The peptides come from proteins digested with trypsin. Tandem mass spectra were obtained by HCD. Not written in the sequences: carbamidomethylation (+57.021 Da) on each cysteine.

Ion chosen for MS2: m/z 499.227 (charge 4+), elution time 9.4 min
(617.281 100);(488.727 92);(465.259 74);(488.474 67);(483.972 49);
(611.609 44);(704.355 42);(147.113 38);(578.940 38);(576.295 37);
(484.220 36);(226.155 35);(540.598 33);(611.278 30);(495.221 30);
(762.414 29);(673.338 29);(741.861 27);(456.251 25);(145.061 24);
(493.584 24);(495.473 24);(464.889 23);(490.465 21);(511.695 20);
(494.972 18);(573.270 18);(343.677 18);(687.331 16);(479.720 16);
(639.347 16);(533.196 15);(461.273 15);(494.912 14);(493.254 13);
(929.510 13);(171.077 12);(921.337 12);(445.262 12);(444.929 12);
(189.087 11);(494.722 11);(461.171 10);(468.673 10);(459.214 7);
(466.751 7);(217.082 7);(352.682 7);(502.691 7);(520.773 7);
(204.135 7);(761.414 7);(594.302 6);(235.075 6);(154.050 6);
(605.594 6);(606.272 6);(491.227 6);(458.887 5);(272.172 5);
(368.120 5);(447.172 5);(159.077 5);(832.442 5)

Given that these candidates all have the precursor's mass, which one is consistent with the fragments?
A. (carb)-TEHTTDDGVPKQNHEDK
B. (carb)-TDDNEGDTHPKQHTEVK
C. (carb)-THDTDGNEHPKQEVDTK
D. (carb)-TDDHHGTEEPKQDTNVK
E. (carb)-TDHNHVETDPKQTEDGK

Option: D; peptide: (carb)-TDDHHGTEEPKQDTNVK. b and y ions that find a matching peak: 4 for A, 5 for B, 3 for C, 19 for D and 5 for E.

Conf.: almost certain
Peak identities:
m/z 147.113: y1 +K
m/z 461.273: y4 +TNV
m/z 576.295: y5 +D
m/z 704.355: y6 +Q
m/z 352.682: y6^2
m/z 832.442: y7 +K
m/z 929.510: y8 +P
m/z 465.259: y8^2
m/z 594.302: y10^2 +EE
m/z 673.338: y12^2 +GT
m/z 741.861: y13^2 +H
m/z 494.912: y13^3
m/z 540.598: y14^3 +H
m/z 578.940: y15^3 +D
m/z 617.281: y16^3 +D
m/z 145.061: b1 +(carb)-T
m/z 217.082: b5^3
m/z 468.673: b8^2 +GTE
m/z 533.196: b9^2 +E
m/z 687.331: y6-NH3
m/z 343.677: y6-H2O^2
m/z 456.251: y8-H2O^2
m/z 520.773: y9-H2O^2
m/z 494.722: precursor-H2O^4
m/z 494.972: precursor-NH3^4
m/z 159.077: int. GT
m/z 226.155: int. PK
m/z 368.120: int. DDH
m/z 447.172: int. DHHG
m/z 495.221: precursor-NH3^4 isotope
m/z 495.473: precursor-NH3^4 2nd isotope